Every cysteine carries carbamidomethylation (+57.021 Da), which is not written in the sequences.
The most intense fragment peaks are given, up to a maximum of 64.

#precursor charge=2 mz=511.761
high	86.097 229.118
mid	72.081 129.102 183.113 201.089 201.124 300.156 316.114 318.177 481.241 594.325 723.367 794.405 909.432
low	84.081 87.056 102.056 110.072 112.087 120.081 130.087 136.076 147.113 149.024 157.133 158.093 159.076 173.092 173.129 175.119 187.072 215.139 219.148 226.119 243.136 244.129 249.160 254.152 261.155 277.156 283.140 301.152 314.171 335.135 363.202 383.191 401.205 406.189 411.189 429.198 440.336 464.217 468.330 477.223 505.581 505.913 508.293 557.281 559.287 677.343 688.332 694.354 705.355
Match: LDAELYGNK
Estimated probability: 99%
PTMs: none; Elemental formula: C45H71N11O16; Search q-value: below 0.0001; Protein: Glutathionylspermidine synthase pre-ATP-grasp-like domain-containing protein (FRAAL4656, Q0RGT8); Protein positions: 291-299; Protein's organism: Frankia alni; Precursor neutral mass: 1021.507 Da
Labelled peaks: y1 at 147.11 | y2 at 261.16 | y3 at 318.18 | y4 at 481.24 | y5 at 594.33 | y6 at 723.37 | y7 at 794.41 | y8 at 909.43 | b2 at 229.12 | b3 at 300.16 | b4 at 429.20 | y1-H2O at 129.10 | y1-NH3 at 130.09 | y2-NH3 at 244.13 | y3-NH3 at 301.15 | y4-NH3 at 464.22 | b4-H2O at 411.19 | a2 at 201.12 | a4 at 401.21 | internal DA-CO at 159.08 | internal AE-CO at 173.09 | internal DA at 187.07 | internal AE at 201.09 | internal EL-CO at 215.14 | internal EL at 243.14 | internal LY-CO at 249.16 | internal LY at 277.16 | internal AEL at 314.17 | internal DAE at 316.11 | internal YGN at 335.14 | immonium K-NH3 at 84.08 | immonium L/I at 86.10 | immonium N at 87.06 | immonium E at 102.06 | immonium Y at 136.08

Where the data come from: Sample origin: Frankia alni ACN14a. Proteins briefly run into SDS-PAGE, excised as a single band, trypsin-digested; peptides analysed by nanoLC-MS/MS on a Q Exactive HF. Conditions of this sample: strain: ACN14a. Peptides were generated by digestion with trypsin.